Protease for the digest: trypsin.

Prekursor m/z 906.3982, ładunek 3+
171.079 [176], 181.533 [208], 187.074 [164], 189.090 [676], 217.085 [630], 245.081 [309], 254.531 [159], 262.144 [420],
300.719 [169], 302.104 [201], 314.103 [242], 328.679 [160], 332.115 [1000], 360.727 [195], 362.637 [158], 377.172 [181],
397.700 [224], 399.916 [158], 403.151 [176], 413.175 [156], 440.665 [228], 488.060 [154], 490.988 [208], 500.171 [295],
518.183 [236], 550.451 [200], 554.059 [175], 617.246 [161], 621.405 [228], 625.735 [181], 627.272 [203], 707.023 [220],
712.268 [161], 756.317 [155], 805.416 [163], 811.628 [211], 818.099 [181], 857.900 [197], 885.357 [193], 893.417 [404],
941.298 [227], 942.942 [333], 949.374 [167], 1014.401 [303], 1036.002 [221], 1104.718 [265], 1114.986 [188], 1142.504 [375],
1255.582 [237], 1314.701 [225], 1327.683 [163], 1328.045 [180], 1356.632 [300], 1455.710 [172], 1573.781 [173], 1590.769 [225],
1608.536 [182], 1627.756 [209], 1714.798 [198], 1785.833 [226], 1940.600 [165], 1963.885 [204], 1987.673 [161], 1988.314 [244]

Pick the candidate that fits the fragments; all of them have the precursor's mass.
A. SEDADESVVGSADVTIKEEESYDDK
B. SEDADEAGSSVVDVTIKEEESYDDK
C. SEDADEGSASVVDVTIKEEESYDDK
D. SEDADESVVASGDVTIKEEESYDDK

It is D, SEDADESVVASGDVTIKEEESYDDK. Matched b and y ions: 19 for A, 16 for B, 16 for C and 22 for D.

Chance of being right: 0.99
Fragment assignments: 262.144: y2, 377.172: y3, 189.090: y3^2, 627.272: y5, 756.317: y6, 885.357: y7, 1014.401: y8, 1142.504: y9, 1255.582: y10, 1356.632: y11, 1455.710: y12, 1627.756: y14, 1714.798: y15, 857.900: y15^2, 1785.833: y16, 893.417: y16^2, 942.942: y17^2, 1036.002: y19^2, 217.085: b2, 332.115: b3, 403.151: b4, 518.183: b5, 314.103: b3-H2O, 500.171: b5-H2O, 187.074: internal DA, 245.081: internal ED, 302.104: internal DAD